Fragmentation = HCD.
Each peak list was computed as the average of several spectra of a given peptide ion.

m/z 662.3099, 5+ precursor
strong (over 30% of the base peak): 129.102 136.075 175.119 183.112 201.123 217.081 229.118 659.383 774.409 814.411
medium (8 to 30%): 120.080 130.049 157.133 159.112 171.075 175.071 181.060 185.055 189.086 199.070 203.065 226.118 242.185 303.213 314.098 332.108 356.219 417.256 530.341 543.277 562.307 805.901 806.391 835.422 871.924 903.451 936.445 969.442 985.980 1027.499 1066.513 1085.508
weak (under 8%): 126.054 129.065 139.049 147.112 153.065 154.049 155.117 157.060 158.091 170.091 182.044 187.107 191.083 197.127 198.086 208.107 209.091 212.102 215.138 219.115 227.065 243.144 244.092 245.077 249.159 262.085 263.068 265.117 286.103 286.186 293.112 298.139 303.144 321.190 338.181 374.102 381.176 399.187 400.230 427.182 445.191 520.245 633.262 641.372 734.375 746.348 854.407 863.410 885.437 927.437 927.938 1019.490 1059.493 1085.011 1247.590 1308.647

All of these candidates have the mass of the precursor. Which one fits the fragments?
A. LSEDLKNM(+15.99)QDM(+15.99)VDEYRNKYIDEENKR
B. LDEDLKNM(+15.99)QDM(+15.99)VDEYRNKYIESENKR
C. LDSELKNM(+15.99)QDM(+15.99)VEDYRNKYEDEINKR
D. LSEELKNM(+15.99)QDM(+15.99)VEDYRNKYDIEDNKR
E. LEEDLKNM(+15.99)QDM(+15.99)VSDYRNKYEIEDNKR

Option C. b and y ions matched: 14 for A, 4 for B, 17 for C, 7 for D and 10 for E.

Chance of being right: 0.99
Fragment matches:
175.119  y1+
303.213  y2+
417.256  y3+
530.341  y4+
659.383  y5+
774.409  y6+
903.451  y7+
1066.513  y8+
1308.647  y10+
814.411  y12++
543.277  y12+++
871.924  y13++
936.445  y14++
985.980  y15++
1059.493  y16++
229.118  b2+
445.191  b4+
158.091  y1-NH3+
286.186  y2-NH3+
400.230  y3-NH3+
641.372  y5-H2O+
321.190  y5-H2O++
885.437  y7-H2O+
805.901  y12-NH3++
863.410  y13-NH3++
927.437  y14-H2O++
927.938  y14-NH3++
1027.499  y16-CH4SO++
298.139  b3-H2O+
427.182  b4-H2O+
201.123  a2+
175.071  DS-CO internal
185.055  DS-H2O internal
189.086  SE-CO internal
199.070  SE-H2O internal
203.065  DS internal
217.081  SE internal
227.065  ED-H2O internal
242.185  LK internal
243.144  KN internal
244.092  QD internal
245.077  ED internal
262.085  NM(+15.99) internal
263.068  DM(+15.99) internal
265.117  YE-CO internal
293.112  YE internal
314.098  DSE-H2O internal
332.108  DSE internal
562.307  YRNK internal
136.075  imm(Y)
806.391  y12-NH3++ 13C